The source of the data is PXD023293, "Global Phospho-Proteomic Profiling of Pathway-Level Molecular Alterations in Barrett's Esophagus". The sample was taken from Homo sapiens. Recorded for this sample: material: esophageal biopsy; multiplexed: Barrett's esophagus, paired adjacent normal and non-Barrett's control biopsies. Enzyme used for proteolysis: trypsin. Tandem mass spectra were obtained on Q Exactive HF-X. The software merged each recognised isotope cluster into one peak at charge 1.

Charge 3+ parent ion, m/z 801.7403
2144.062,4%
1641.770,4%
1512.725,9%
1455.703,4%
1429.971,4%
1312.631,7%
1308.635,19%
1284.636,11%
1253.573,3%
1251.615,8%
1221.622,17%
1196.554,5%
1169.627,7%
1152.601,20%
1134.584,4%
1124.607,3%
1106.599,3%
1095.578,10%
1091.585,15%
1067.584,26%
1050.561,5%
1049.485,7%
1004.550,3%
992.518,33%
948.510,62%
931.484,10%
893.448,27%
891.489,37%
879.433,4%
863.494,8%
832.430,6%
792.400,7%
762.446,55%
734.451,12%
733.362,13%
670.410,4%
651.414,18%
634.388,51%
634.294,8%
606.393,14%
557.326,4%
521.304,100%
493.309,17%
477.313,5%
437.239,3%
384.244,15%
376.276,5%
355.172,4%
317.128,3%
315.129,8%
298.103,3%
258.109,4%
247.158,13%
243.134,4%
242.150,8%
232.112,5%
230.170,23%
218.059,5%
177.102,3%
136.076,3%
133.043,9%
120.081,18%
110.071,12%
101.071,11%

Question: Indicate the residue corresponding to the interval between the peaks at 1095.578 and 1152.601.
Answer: The difference is 57.023, which corresponds to glycine (G), residue mass 57.021.

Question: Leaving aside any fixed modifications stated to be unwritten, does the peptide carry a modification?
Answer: Yes, a TMT 6/10/11-plex tag on the N-terminus and carbamidomethylation on C10.

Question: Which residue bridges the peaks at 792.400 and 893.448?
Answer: The difference is 101.048, which corresponds to threonine (T), residue mass 101.048.

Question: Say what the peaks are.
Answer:
792.400 → y6
893.448 → y7
992.518 → y8
1091.585 → y9
1251.615 → y10
1308.635 → y11
1455.703 → y12
1512.725 → y13
1641.770 → y14
384.244 → b2
521.304 → b3
634.388 → b4
762.446 → b5
891.489 → b6
948.510 → b7
1095.578 → b8
1152.601 → b9
1312.631 → b10
2144.062 → b17
242.150 → y2-H2O
243.134 → y2-NH3
437.239 → b6-H2O++
931.484 → b7-NH3
1134.584 → b9-H2O
493.309 → a3
606.393 → a4
734.451 → a5
863.494 → a6
1067.584 → a8
1124.607 → a9
1284.636 → a10
218.059 → int(GC[Carbamidomethyl])
258.109 → int(QE)
315.129 → int(QEG)
317.128 → int(GC[Carbamidomethyl]V)
101.071 → imm Q
110.071 → imm H
120.081 → imm F
133.043 → imm C(cam)
230.170 → intact tag

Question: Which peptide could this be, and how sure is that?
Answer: {"[TMT6plex]-PGHLQEGFGC[Carbamidomethyl]VVTNRFDQL": 0.99}

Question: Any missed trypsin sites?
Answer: n = 1; after R15.

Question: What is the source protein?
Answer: SERPINE1 mRNA-binding protein 1 (SERBP1, Q8NC51), residues 2 to 20.